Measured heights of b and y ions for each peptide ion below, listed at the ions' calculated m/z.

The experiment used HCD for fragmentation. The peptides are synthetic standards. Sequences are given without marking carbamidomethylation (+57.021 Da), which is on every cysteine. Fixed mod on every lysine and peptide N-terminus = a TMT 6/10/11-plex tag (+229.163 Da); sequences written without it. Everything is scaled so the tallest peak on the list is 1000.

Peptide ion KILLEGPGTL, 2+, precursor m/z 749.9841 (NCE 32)
233.150 (140) y2;
290.171 (30) y3;
387.224 (340) y4;
444.245 (260) y5;
528.365 (1000) b5^2;
556.876 (860) b6^2;
573.288 (40) y6;
587.428 (260) b1;
605.402 (140) b7^2;
633.913 (770) b8^2;
684.437 (530) b9^2;
686.372 (30) y7;
700.512 (230) b2;
813.596 (330) b3;
926.680 (300) b4;
1055.723 (430) b5;
1112.744 (320) b6;
1266.819 (20) b8

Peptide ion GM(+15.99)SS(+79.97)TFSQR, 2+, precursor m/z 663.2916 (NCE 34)
175.119 (1000) y1;
287.192 (170) b1;
303.178 (230) y2;
390.210 (430) y3;
434.227 (60) b2;
521.259 (100) b3;
537.278 (260) y4;
638.326 (540) y5;
805.324 (100) y6

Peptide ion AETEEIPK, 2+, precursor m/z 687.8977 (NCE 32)
301.207 (110) b1;
376.276 (70) y1;
430.250 (180) b2;
473.328 (1000) y2;
531.298 (80) b3;
586.413 (130) y3;
660.340 (170) b4;
715.455 (90) y4;
789.383 (690) b5;
844.498 (70) y5;
902.467 (680) b6;
945.545 (150) y6;
1074.588 (120) y7

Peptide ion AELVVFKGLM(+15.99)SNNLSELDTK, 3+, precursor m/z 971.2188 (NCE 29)
301.207 (111) b1;
376.276 (222) y1;
430.250 (222) b2;
477.323 (1000) y2;
543.334 (222) b3;
592.350 (222) y3;
623.402 (333) b7^2;
642.402 (333) b4;
705.434 (222) y4;
708.455 (333) b9^2;
741.471 (222) b5;
781.973 (222) b10^2;
834.477 (111) y5;
921.509 (444) y6;
939.532 (222) b13^2;
996.074 (222) b14^2;
1034.593 (111) y7;
1104.111 (222) b16^2;
1135.627 (111) y16^2;
1218.167 (333) b18^2;
1349.711 (222) y10

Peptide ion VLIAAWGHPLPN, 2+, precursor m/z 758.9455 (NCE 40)
133.061 (40) y1;
230.114 (1000) y2;
329.239 (290) b1;
343.198 (50) y3;
440.250 (30) y4;
442.323 (410) b2;
539.324 (140) b8^2;
555.407 (390) b3;
587.850 (60) b9^2;
626.444 (520) b4;
644.392 (10) b10^2;
697.481 (670) b5;
883.560 (160) b6;
940.582 (600) b7;
1077.641 (20) b8

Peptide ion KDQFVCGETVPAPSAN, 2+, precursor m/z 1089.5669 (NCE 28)
204.098 (20) y2;
291.130 (20) y3;
388.183 (820) y4;
459.220 (40) y5;
556.273 (1000) y6;
587.428 (20) b1;
655.341 (60) y7;
702.455 (90) b2;
711.876 (80) b8^2;
756.389 (10) y8;
762.400 (340) b9^2;
811.934 (790) b10^2;
830.514 (20) b3;
860.461 (70) b11^2;
895.979 (460) b12^2;
977.582 (30) b4;
988.022 (50) b14^2;
1023.540 (70) b15^2;
1076.651 (70) b5;
1236.681 (20) b6;
1293.703 (10) b7;
1422.745 (40) b8;
1523.793 (60) b9;
1622.861 (290) b10;
1790.951 (60) b12

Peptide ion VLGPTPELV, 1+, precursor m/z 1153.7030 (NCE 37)
231.170 (60) y2;
329.239 (1000) b1;
442.323 (590) b2;
457.266 (190) y4;
499.344 (510) b3;
596.397 (30) b4;
697.445 (230) b5;
923.540 (120) b7;
1036.624 (30) b8

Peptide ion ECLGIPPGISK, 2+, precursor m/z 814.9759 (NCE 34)
359.213 (70) b1;
365.737 (20) y5^2;
376.276 (80) y1;
414.263 (80) y6^2;
463.308 (120) y2;
519.243 (80) b2;
576.392 (20) y3;
632.328 (80) b3;
633.413 (50) y4;
689.349 (450) b4;
730.466 (130) y5;
802.433 (630) b5;
827.519 (1000) y6;
899.486 (20) b6;
940.603 (20) y7;
997.624 (40) y8;
1110.708 (10) y9;
1166.644 (10) b9;
1253.676 (10) b10;
1270.739 (20) y10

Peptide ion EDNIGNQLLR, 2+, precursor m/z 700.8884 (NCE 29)
175.119 (600) y1;
359.213 (230) b1;
474.240 (980) b2;
588.283 (110) b3;
813.494 (110) y7;
872.431 (70) b6;
927.537 (1000) y8;
1000.490 (320) b7;
1042.564 (290) y9;
1113.574 (280) b8;
1226.658 (480) b9

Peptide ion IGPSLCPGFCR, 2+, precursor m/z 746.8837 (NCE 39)
175.119 (770) y1;
335.150 (130) y2;
343.254 (1000) b1;
400.276 (480) b2;
482.218 (60) y3;
497.328 (50) b3;
539.240 (50) y4;
584.361 (370) b4;
636.292 (560) y5;
697.445 (420) b5;
796.323 (190) y6;
857.475 (420) b6;
909.407 (100) y7;
1011.549 (130) b8;
1093.492 (250) y9;
1150.513 (750) y10;
1318.649 (110) b10

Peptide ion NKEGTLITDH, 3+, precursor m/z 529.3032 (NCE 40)
156.077 (1000) y1;
271.104 (260) y2;
344.213 (50) b1;
351.239 (30) b2^2;
372.151 (120) y3;
415.760 (120) b3^2;
444.271 (110) b4^2;
485.235 (20) y4;
494.795 (720) b5^2;
551.337 (750) b6^2;
607.879 (220) b7^2;
658.403 (100) b8^2;
715.916 (320) b9^2;
988.583 (30) b5